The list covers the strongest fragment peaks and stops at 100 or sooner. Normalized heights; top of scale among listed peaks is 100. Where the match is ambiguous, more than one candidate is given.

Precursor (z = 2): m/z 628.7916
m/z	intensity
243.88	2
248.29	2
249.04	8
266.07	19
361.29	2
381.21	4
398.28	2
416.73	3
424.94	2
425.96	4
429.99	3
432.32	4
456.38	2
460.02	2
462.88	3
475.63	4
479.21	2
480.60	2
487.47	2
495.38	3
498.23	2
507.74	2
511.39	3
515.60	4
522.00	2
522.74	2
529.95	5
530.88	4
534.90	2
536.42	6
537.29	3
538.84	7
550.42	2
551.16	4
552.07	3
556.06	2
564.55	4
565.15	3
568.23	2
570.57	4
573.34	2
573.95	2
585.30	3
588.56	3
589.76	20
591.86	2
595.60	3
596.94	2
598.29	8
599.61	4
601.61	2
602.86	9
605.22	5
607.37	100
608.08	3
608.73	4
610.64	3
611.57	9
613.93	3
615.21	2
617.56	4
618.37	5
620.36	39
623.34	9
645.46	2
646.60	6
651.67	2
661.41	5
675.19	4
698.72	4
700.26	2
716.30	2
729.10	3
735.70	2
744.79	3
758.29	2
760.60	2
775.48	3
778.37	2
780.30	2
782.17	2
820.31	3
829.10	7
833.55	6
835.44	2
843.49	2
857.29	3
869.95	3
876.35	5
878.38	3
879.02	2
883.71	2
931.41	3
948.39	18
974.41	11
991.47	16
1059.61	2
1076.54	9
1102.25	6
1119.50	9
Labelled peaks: 361.29 (y2+) | 775.48 (y5+) | 876.35 (y6+) | 991.47 (y7+) | 1119.50 (y8+) | 266.07 (b2+) | 381.21 (b3+) | 974.41 (y7-NH3+) | 249.04 (b2-NH3+) | 878.38 (b7-H2O+)
Top candidate: HQDTEK[Carbamyl]NWR
Assignment confidence: 90%
Alternatives: none
PTMs: carbamylation on K6
Elemental formula: C52H77N19O18
Precursor mass error: -0.6 ppm
Share of listed intensity explained: 15%
Cleavages seen: 5 of 8
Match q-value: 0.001
Observed mass: 1255.569 Da
Residues whose order the peaks leave open: E5-N7, W8-R9

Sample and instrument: The sample material stems from Caenorhabditis elegans. Young adult worms homogenized in NP-40 lysis buffer, Benzonase-treated; insoluble pellet washed, amyloids recovered in water washes and salted out with 200 mM NaCl; trypsin and chymotrypsin digestion; Orbitrap Fusion Lumos LC-MS/MS. Experimental condition: strain: N2; genotype: wild type; material: whole worms; time: young adult; extract: amyloid enrichment (water-recovered, NaCl-precipitated insoluble fraction). Protein cleavage by trypsin. Recorded with HCD fragmentation (instrument: Orbitrap Fusion Lumos). Fragment masses are of low resolution, good to about 0.5 m/z.